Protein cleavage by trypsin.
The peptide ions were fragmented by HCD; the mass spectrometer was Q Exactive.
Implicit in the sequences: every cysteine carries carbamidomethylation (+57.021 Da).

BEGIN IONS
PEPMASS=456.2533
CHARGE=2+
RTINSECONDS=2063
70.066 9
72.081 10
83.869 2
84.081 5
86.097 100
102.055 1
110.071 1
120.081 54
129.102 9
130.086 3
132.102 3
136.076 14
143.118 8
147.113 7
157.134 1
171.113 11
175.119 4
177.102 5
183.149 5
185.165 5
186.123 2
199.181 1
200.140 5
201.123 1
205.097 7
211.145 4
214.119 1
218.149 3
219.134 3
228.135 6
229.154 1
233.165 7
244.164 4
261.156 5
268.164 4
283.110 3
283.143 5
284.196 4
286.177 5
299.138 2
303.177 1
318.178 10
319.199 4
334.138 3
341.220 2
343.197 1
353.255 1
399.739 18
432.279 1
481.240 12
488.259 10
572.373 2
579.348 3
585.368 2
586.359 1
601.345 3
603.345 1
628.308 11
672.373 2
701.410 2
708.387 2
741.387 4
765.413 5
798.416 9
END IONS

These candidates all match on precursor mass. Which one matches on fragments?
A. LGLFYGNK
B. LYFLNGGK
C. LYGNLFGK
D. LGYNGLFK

A. The number of matched b and y ions is 9 for A, 4 for B, 3 for C and 4 for D.

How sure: almost certain, 99%
Fragment annotation: 86.10 imm(L/I); 120.08 imm(F); 136.08 imm(Y); 481.24 y4; 171.11 b2; 628.31 y5; 318.18 y3; 129.10 y1-H2O; 798.42 y7; 143.12 a2; 147.11 y1; 84.08 imm(K-NH3); 261.16 y2; 284.20 b3; 741.39 y6; 130.09 y1-NH3